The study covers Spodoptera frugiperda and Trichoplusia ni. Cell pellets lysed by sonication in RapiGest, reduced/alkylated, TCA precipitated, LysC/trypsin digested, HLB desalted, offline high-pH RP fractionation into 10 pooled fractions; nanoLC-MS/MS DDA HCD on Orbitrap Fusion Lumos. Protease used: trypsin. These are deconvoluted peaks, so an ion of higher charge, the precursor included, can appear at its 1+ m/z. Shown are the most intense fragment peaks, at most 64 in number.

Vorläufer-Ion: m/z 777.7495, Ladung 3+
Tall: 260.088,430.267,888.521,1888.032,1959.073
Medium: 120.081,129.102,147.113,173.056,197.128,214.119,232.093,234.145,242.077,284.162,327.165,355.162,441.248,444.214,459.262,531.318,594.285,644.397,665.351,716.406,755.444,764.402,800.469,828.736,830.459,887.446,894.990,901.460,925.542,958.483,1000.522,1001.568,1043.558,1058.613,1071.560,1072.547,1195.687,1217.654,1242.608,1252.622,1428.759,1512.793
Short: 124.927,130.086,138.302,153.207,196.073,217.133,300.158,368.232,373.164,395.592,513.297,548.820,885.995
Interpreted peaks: 1959.073 y18 | 430.267 y4 | 1888.032 y17 | 888.521 y8 | 260.088 b3 | 242.077 b3-H2O | 234.145 y2 | 1195.687 y11 | 355.162 b4-H2O | 531.318 y5 | 1058.613 y10 | 232.093 a3 | 173.056 b2 | 444.214 b5 | 830.459 y15++ | 644.397 y6 | 197.128 PV internal | 129.102 y1-H2O | 459.262 PFIT internal | 894.990 y16++ | 147.113 y1 | 284.162 PVS internal | 120.081 immonium F | 716.406 y13++ | 300.158 AVE internal | 513.297 y5-H2O | 130.086 y1-NH3
Top candidate: DGSIAVELDHVHGLPFITPVSK (confident, 99%)
Modifications: none | Molecular formula: C106H167N27O32 | Precursor mass error: -0.2 ppm | Intensity explained: 72% | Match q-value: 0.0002 | Protein match: Non-structural maintenance of chromosomes element 4 (LOC113492349, A0A7E5VBH0) | Protein positions: 224-245 | Taxon: Trichoplusia ni | Precursor neutral mass: 2330.227 Da | Residues whose order the peaks leave open: D1-G2, L8-D9, H10-V11, G13-L14, P15-F16, P19-V20